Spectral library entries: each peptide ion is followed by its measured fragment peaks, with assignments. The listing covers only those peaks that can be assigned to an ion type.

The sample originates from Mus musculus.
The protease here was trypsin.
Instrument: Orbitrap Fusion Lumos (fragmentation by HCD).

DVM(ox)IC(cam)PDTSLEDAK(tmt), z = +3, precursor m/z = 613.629
BEGIN PEAKS
691.38; 74 <y4>
673.37; 18 <y4-18>
562.34; 69 <y3>
544.33; 18 <y3-18>
475.22; 20 <b4>
447.31; 76 <y2>
376.28; 100 <y1>
362.14; 57 <b3>
230.17; 59 <tag ion>
215.10; 16 <b2>
187.11; 26 <a2>
END PEAKS
How sure: high

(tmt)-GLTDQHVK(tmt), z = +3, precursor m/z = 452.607
BEGIN PEAKS
744.41; 47 <b5>
726.40; 3 <b5-18>
723.44; 3 <y4-17>
716.41; 17 <a5>
616.35; 100 <b4>
612.40; 11 <y3>
598.34; 4 <b4-18>
501.32; 13 <b3>
483.31; 6 <b3-18>
475.34; 78 <y2>
473.33; 3 <a3>
400.28; 16 <b2>
376.28; 85 <y1>
372.28; 9 <a2>
362.22; 5 <y4-17^2>
306.71; 10 <y3^2>
287.19; 11 <b1>
237.13; 4 <internal HV>
230.17; 25 <tag ion>
215.14; 4 <internal LT>
209.14; 7 <internal HV-28>
END PEAKS
How sure: high

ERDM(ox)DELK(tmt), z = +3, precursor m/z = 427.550
BEGIN PEAKS
728.28; 8 <b6-64>
663.24; 20 <b5>
600.39; 8 <y3-18>
599.24; 23 <b5-64>
530.20; 7 <b4-18>
489.36; 32 <y2>
401.18; 13 <b3>
383.17; 16 <b3-18>
376.28; 100 <y1>
286.15; 6 <b2>
230.17; 24 <tag ion>
END PEAKS
How sure: high